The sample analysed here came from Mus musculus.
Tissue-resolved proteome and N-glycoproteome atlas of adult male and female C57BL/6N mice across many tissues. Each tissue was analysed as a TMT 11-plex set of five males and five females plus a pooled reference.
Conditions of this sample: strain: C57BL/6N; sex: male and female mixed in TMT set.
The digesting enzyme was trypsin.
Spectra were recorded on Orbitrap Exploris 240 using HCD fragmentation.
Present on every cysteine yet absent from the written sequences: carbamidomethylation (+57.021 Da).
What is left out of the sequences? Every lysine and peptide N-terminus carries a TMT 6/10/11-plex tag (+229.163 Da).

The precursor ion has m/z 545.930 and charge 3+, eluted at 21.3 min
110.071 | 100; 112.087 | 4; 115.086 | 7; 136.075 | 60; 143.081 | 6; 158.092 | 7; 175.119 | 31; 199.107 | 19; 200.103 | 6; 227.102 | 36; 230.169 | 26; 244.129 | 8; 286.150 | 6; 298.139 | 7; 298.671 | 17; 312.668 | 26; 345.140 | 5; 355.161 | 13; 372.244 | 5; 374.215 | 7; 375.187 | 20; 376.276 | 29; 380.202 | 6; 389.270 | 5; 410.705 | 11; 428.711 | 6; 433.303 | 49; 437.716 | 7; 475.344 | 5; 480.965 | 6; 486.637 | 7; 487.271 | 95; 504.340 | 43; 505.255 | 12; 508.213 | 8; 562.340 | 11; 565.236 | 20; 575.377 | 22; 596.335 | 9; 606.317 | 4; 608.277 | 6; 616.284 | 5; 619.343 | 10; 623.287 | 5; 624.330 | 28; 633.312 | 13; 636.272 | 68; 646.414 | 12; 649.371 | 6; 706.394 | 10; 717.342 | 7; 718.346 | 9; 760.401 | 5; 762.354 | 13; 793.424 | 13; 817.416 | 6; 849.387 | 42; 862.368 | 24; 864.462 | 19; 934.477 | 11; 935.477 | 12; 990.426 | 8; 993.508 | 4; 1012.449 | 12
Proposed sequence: AADHYSEQMAQR
Confidence: near certain
PTMs: only the fixed ones | Order not shown by the fragments: A1-A2, A10-Q11
Ions assigned:
110.071,imm H
487.271,b3
136.075,imm Y
849.387,y7
175.119,y1
624.330,b4
230.169,whole tag
312.668,b4++
762.354,y6
633.312,y5
505.255,y4
1012.449,y8
596.335,a4
437.716,b6++
158.092,y1-NH3
374.215,y3
286.150,y2-NH3
428.711,b6-H2O++
200.103,AQ internal
616.284,y5-NH3
372.244,b2
345.140,SEQ internal
112.087,imm R-NH3
606.317,b4-H2O